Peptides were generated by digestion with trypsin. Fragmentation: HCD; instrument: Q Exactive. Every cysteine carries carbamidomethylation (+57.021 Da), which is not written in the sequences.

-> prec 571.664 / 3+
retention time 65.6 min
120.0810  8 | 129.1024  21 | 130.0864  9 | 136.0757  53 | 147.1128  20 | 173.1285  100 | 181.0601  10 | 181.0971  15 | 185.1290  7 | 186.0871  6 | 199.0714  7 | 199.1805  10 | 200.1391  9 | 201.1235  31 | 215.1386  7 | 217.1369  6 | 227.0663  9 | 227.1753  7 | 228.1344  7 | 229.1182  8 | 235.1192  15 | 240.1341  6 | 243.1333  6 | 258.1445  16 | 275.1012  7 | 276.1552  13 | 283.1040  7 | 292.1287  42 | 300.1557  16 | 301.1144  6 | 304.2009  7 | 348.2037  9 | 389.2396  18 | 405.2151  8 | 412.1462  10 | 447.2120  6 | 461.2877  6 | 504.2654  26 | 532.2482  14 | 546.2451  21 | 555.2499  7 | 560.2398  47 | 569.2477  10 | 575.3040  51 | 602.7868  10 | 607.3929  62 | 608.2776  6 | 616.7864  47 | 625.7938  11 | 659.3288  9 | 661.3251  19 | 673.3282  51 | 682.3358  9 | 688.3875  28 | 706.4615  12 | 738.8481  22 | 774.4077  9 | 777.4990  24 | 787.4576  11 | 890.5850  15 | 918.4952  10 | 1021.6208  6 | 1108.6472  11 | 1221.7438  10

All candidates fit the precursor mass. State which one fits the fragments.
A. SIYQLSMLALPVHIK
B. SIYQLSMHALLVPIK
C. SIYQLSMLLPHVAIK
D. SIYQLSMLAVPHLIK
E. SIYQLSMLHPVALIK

The answer is D, SIYQLSMLAVPHLIK. b and y ions matched in the spectrum: 8 for A, 6 for B, 7 for C, 10 for D and 7 for E.

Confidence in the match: very high
Fragment assignments:
a2: 173.1285
y5: 607.3929
imm. Y: 136.0757
b2: 201.1235
y7: 777.4990
y1-18: 129.1024
y1: 147.1128
y8: 890.5850
y6: 706.4615
y10: 1108.6472
y11: 1221.7438
y1-17: 130.0864
int(PHL): 348.2037
int(IYQ): 405.2151
y5^2+: 304.2009
int(PHLI): 461.2877
y9: 1021.6208